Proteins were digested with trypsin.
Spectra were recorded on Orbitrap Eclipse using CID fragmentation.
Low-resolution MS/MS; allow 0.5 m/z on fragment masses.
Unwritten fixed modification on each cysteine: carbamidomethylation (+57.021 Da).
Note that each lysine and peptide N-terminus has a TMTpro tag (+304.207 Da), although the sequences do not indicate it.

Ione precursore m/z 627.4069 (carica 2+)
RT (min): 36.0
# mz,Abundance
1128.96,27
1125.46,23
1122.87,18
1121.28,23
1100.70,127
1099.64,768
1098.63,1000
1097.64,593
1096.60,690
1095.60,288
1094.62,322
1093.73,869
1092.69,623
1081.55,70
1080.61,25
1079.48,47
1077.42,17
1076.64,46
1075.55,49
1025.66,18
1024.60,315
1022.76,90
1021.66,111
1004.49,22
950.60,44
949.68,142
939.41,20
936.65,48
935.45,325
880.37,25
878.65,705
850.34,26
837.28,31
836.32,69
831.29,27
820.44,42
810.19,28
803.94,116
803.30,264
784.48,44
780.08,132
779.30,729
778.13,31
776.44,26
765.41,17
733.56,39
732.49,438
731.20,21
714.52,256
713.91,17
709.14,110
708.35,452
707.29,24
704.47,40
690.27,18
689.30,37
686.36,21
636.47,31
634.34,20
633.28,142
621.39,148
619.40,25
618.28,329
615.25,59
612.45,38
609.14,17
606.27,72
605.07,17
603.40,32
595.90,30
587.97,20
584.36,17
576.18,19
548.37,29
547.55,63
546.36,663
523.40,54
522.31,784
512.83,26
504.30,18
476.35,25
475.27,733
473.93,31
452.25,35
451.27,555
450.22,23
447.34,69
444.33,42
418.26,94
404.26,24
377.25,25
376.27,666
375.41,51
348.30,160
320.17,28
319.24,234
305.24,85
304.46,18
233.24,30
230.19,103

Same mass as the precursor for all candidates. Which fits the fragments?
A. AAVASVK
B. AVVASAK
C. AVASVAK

Answer: C

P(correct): 99%
Fragment ions: a1 = 348.30; b1 = 376.27; b1 13C = 377.25; a2 = 447.34; y1 = 451.27; y1 13C = 452.25; b2 = 475.27; b2 13C = 476.35; y2 = 522.31; y2 13C = 523.40; b3 = 546.36; b3 13C = 547.55; y3-H2O = 603.40; b4-H2O = 615.25; parent-H2O++ = 618.28; y3 = 621.39; b4 = 633.28; b4 13C = 634.34; y4 = 708.35; b5-H2O = 714.52; b5 = 732.49; b5 13C = 733.56; y5 = 779.30; b6 = 803.30; y6 = 878.65